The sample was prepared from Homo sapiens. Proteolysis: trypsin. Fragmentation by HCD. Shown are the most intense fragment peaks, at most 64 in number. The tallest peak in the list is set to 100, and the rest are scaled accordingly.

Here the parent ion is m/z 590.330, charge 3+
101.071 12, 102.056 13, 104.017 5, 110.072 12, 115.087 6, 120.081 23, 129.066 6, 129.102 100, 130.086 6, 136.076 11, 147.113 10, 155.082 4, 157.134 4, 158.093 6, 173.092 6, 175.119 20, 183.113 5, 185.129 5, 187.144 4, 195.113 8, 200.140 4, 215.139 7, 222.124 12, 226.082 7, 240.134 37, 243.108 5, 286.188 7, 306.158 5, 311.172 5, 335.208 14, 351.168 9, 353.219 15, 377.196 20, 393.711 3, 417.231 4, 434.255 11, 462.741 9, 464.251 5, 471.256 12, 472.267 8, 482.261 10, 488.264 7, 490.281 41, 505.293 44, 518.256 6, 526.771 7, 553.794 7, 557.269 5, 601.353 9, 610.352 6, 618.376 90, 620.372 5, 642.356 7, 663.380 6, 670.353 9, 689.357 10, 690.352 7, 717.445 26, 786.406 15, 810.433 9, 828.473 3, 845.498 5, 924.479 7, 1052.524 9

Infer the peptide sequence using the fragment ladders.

The neutral mass is 1767.968 Da for the 3+ precursor at m/z 590.330.

y series read C-terminus first; origin at water plus a proton (19.018):
y1 147.113: +128.095 = K
y3 434.255: +287.142 = maybe M + R, or T + W; order not shown
y4 505.293: +71.038 = A
y5 618.376: +113.083 = L/I
y6 717.445: +99.069 = V
y7 845.498: +128.053 = Q
Final y -> MH+: 923.48 = a gap, not read here

b series (read from the N-terminus; start 1.007, a proton):
b(n) 240.134: +239.127 = a gap, not read here
b(n) 353.219: +113.085 = L/I
b(n) 482.261: +129.042 = E
b(n) 610.352: +128.091 = K
b(n) 810.433: +200.081 = maybe A + E; order not shown
b(n) 924.479: +114.046 = N
b(n) 1052.524: +128.045 = Q

That gives (239.127 Da)LEK(200.081 Da)NQVLA(287.142 Da)K; these steps do not settle the rest. L = Leu or Ile.

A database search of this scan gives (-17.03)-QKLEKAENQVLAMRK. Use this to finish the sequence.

239.127 = (-17.03)-QK (calculated 239.127)
200.081 = AE (calculated 200.080)
287.142 = MR (calculated 287.142)
Calculated mass 1767.967 Da; observed 1767.968 Da.

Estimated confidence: 99%
Peak annotations:
mz,ion
147.11,y1
434.26,y3
505.29,y4
618.38,y5
717.45,y6
845.50,y7
240.13,b2
353.22,b3
482.26,b4
610.35,b5
810.43,b7
924.48,b8
462.74,b8^2+
1052.52,b9
526.77,b9^2+
129.10,y1-18
130.09,y1-17
286.19,y2-17
417.23,y3-17
488.26,y4-17
601.35,y5-17
828.47,y7-17
222.12,b2-18
335.21,b3-18
464.25,b4-18
663.38,b6-18
518.26,b9-17^2+
157.13,internal LA-28
185.13,internal LA
200.14,internal KA
243.11,internal NQ
472.27,internal LAMR
101.07,imm(Q)
102.06,imm(E)